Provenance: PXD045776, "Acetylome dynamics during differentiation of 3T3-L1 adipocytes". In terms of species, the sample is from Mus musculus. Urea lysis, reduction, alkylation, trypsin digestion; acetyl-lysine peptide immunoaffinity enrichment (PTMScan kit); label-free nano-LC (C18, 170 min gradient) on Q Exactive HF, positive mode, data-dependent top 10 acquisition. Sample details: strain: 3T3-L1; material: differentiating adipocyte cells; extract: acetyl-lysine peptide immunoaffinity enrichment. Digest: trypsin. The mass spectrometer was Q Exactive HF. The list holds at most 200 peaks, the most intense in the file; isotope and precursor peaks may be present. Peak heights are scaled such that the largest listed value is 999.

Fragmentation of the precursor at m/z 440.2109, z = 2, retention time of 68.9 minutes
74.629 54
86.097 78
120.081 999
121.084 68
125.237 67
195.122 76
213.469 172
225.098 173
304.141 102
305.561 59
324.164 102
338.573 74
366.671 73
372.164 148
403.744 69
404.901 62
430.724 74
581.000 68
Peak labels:
b2: 225.098
b3: 324.164
y2-H2O: 304.141
imm(F): 120.081
imm(F)+i: 121.084
Suggested sequence: SHVSFM[+15.9949]R, 0.75